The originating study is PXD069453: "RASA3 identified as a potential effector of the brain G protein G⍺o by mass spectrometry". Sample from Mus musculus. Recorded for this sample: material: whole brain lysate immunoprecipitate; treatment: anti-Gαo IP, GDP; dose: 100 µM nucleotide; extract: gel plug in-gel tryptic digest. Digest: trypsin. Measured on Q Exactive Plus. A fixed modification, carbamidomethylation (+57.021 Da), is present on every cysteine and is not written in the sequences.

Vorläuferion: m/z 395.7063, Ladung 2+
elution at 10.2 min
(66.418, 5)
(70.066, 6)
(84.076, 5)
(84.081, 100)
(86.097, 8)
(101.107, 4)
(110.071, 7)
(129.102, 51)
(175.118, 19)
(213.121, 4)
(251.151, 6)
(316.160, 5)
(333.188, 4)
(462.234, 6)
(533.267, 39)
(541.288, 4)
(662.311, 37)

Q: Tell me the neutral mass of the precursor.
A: In daltons, 789.398, from (m/z − 1.00728) × 2.

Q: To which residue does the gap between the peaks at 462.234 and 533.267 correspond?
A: The separation is 71.033, consistent with alanine (A) at residue mass 71.037.

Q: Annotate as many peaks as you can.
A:
- 84.081: immonium K-NH3
- 533.267: y5
- 662.311: y6
- 175.118: y1
- 462.234: y4
- 316.160: y3-NH3
- 333.188: y3
- 101.107: a1

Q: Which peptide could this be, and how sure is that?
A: KEAEASR
Confidence: 99%
Not ruled out: none found